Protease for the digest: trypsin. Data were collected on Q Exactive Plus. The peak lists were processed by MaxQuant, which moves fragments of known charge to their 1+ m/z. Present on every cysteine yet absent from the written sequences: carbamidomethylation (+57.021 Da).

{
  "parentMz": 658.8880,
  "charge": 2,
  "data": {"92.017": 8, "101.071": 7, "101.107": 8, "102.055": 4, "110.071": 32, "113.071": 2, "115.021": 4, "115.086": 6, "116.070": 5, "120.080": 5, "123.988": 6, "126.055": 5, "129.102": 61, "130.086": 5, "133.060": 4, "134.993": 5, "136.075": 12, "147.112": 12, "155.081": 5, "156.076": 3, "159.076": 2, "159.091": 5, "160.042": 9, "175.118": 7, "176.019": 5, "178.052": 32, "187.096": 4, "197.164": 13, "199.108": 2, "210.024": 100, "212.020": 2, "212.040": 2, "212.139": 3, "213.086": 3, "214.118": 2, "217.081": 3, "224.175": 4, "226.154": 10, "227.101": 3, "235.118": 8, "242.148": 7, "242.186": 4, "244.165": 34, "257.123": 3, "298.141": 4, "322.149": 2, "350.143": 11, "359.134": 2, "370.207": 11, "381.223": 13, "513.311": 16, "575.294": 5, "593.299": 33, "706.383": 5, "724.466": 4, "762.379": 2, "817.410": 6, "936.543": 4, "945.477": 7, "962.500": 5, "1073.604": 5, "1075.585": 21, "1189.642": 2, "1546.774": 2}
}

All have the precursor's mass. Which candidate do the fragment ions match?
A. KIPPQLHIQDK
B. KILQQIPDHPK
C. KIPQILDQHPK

B, KILQQIPDHPK. Series b and y, matched ions: 3 for A, 11 for B and 7 for C.

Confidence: confident, 99%
Fragment ions: 147.11: y1; 244.17: y2; 381.22: y3; 593.30: y5; 706.38: y6; 962.50: y8; 1075.59: y9; 242.19: b2; 724.47: b6; 936.54: b8; 1073.60: b9; 129.10: y1-H2O; 130.09: y1-NH3; 226.15: y2-H2O; 575.29: y5-H2O; 817.41: y7-NH3; 945.48: y8-NH3; 224.18: b2-H2O; 101.11: a1; 350.14: int. PDH; 370.21: int. LQQ; 101.07: immonium Q; 110.07: immonium H